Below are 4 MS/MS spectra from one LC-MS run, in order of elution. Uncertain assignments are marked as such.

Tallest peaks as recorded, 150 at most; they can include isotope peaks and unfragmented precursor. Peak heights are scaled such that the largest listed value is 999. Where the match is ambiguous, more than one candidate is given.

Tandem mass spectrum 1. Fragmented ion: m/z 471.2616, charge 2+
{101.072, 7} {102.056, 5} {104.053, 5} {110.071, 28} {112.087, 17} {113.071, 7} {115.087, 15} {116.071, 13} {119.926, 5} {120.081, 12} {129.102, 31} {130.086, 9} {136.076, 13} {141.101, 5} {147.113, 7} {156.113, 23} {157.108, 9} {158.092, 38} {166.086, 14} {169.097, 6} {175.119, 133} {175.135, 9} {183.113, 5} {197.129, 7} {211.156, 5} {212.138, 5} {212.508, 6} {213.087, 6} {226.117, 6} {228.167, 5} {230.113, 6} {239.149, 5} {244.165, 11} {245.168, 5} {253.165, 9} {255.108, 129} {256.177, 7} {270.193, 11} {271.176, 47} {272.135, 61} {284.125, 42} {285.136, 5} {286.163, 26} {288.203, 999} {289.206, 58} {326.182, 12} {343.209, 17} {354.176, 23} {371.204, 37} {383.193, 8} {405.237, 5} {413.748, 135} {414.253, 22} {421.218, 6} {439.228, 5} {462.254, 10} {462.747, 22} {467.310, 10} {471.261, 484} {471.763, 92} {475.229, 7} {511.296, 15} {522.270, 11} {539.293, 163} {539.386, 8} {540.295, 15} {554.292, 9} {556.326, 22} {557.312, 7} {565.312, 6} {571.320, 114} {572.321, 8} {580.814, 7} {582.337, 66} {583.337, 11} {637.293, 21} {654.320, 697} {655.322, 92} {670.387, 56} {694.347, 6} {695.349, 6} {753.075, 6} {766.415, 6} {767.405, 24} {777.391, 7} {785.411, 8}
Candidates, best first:
1. RDVPADLR (confidence 60%)
Fragment matches: 112.087: imm R-NH3, 141.101: internal-PA-CO, 157.108: y1-H2O, 158.092: y1-NH3, 169.097: internal-PA, 175.119: y1, 197.129: internal-VP, 226.117: b4-NH3^2, 255.108: b2-NH3, 270.193: y2-H2O, 271.176: y2-NH3, 272.135: b2, 284.125: internal-PAD, 286.163: y5^2, 288.203: y2, 289.206: y2 iso1, 343.209: a3, 354.176: b3-NH3, 371.204: b3, 383.193: internal-DVPA, 462.254: parent-H2O^2, 462.747: parent-NH3^2, 471.261: parent^2, 471.763: parent^2 iso1, 511.296: a5, 522.270: b5-NH3, 539.293: b5, 540.295: b5 iso1, 554.292: y5-NH3, 571.320: y5, 572.321: y5 iso1, 637.293: b6-NH3, 654.320: b6, 655.322: b6 iso1, 670.387: y6, 767.405: b7, 785.411: y7

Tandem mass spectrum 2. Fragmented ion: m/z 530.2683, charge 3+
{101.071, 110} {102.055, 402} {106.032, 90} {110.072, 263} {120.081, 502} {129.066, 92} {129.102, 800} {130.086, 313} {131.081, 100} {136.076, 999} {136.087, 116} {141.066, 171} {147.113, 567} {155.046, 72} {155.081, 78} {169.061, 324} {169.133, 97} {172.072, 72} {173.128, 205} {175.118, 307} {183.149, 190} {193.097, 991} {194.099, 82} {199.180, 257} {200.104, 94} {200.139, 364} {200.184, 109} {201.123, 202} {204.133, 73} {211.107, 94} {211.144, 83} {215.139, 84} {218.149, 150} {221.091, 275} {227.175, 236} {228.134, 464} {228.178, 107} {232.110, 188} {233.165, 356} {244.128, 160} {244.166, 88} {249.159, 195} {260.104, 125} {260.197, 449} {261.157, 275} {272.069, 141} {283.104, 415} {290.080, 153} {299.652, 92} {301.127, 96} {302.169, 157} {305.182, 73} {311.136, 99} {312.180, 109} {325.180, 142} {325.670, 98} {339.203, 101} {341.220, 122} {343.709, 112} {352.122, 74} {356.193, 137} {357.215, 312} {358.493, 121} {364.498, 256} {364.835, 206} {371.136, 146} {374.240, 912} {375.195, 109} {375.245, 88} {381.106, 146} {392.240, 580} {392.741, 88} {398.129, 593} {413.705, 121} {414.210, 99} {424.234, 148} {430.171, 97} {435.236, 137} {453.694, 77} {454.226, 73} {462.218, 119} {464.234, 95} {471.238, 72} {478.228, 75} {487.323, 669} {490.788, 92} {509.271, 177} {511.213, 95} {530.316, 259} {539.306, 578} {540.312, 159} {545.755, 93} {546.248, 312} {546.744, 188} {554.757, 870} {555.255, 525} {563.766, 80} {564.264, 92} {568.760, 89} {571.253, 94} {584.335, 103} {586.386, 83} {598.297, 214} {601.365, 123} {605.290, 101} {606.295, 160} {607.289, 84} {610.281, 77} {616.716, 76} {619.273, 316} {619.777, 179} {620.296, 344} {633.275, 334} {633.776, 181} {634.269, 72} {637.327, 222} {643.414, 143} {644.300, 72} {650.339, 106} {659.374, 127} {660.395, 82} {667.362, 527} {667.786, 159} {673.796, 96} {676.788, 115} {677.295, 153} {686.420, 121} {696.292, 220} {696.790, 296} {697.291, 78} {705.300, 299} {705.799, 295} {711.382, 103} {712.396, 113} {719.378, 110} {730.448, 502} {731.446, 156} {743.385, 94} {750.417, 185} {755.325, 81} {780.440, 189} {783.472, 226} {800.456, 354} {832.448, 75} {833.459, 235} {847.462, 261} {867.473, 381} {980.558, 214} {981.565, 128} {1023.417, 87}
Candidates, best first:
1. GYEC[Carbamidomethyl]VLSIQGAVHR (confidence 95%)
Fragment matches: 101.071: imm Q, 102.055: imm E, 110.072: imm H, 136.076: imm Y, 175.118: y1, 193.097: a2, 194.099: a2 iso1, 221.091: b2, 312.180: y2, 325.670: y6-NH3^2, 490.788: y9^2, 539.306: y5, 540.312: y5 iso1, 650.339: y6-NH3, 667.362: y6, 780.440: y7, 867.473: y8, 980.558: y9, 981.565: y9 iso1

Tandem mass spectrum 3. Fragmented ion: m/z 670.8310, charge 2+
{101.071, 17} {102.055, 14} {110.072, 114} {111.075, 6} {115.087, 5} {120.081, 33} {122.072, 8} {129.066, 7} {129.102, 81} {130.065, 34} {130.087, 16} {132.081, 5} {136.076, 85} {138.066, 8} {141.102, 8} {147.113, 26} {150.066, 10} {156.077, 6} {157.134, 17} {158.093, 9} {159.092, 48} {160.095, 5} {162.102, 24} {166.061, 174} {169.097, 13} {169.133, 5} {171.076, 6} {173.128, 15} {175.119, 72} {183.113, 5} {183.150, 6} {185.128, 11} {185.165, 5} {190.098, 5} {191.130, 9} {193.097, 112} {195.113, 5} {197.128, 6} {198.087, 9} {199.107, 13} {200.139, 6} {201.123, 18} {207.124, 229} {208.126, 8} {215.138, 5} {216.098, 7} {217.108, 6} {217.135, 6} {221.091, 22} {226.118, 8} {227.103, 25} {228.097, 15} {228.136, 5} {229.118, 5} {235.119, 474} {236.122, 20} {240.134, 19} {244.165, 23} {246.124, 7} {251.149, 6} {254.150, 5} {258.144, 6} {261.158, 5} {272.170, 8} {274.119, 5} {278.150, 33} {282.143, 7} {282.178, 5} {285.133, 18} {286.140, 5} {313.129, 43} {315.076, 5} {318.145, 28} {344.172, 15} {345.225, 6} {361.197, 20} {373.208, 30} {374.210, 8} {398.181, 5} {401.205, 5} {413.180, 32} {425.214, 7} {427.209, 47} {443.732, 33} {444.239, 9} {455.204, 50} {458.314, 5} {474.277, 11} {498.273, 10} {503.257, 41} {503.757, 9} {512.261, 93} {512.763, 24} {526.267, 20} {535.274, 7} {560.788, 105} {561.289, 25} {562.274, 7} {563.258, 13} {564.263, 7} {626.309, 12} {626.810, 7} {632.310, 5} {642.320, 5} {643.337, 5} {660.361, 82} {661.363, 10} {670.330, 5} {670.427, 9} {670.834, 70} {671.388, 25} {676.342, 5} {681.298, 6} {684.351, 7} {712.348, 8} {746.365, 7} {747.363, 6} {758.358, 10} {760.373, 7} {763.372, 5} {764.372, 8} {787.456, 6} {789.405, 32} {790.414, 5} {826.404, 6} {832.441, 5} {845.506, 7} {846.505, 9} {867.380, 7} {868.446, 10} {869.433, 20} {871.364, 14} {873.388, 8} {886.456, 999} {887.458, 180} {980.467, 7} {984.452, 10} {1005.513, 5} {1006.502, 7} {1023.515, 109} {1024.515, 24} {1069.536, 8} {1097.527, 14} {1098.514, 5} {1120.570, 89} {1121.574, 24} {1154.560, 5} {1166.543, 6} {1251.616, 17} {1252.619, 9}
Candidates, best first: unidentified

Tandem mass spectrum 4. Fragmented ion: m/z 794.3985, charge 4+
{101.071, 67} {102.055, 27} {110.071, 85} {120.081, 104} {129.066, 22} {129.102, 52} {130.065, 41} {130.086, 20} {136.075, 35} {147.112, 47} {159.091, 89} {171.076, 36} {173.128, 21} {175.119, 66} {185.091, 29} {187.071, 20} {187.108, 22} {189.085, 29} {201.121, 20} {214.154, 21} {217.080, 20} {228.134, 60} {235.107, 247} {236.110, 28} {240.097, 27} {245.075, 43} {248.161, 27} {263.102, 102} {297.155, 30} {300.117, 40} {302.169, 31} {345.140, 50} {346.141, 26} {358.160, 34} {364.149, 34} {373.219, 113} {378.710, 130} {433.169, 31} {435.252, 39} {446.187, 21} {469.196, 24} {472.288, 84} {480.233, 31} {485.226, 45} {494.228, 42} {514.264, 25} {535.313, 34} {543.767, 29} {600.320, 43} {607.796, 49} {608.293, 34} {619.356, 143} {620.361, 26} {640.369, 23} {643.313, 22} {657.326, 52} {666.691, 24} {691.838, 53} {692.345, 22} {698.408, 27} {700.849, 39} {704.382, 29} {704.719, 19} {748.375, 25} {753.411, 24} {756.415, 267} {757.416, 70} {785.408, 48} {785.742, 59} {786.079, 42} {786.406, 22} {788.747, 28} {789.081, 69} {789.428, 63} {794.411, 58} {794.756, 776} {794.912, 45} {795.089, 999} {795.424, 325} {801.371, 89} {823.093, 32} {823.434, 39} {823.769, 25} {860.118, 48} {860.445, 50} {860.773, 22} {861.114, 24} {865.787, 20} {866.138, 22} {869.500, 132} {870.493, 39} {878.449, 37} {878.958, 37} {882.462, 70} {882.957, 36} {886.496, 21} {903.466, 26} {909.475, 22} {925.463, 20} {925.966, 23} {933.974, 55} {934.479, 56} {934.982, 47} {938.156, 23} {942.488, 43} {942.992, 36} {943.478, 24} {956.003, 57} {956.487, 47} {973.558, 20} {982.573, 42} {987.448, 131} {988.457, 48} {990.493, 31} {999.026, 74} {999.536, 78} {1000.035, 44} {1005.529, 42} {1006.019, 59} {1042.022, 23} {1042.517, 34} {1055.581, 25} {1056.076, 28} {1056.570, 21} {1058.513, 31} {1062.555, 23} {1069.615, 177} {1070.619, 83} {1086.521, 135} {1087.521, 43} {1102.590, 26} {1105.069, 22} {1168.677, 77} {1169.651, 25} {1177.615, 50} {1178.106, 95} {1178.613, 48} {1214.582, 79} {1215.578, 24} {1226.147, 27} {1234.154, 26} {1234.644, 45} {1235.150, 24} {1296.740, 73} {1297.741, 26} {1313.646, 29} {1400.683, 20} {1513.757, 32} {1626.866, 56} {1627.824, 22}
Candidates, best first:
1. DFTSEQIDEILQNHTEIVFARTSPQQK (confidence 90%)
Fragment matches: 101.071: imm Q, 102.055: imm E, 110.071: imm H, 120.081: imm F, 129.102: y1-H2O, 130.086: y1-NH3, 147.112: y1, 235.107: a2, 236.110: a2 iso1, 263.102: b2, 364.149: b3, 433.169: b4-H2O, 785.408: y20^3, 785.742: y20^3 iso1, 786.079: y20^3 iso2, 823.093: y21^3, 823.434: y21^3 iso1, 823.769: y21^3 iso2, 865.787: y22^3, 878.449: y15^2, 878.958: y15^2 iso1, 933.974: y16-NH3^2, 934.479: y16-NH3^2 iso1, 934.982: y16-NH3^2 iso2, 942.488: y16^2, 942.992: y16^2 iso1, 999.026: y17^2, 999.536: y17^2 iso1, 1000.035: y17^2 iso2, 1055.581: y18^2, 1056.076: y18^2 iso1, 1056.570: y18^2 iso2, 1062.555: y9, 1177.615: y20^2, 1234.154: y21^2
Further peaks fit a co-eluting peptide: LREDEGTWVQVSLLHFVPTR, charge 3, m/z 794.76; its peaks: 175.119: y1, 373.219: y3, 472.288: y4, 514.264: b4, 619.356: y5, 756.415: y6, 801.371: b7, 869.500: y7, 987.448: b8, 1069.615: y9, 1086.521: b9, 1168.677: y10, 1214.582: b10, 1296.740: y11, 1313.646: b11, 1400.683: b12, 1513.757: b13

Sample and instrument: The sample derives from Mus musculus. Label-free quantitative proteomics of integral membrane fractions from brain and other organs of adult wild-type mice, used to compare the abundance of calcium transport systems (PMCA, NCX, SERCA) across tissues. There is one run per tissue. Conditions of this sample: genotype: wild type; material: forebrain; extract: integral membrane fraction (carbonate-extracted); time: adult. Digestion protease: trypsin.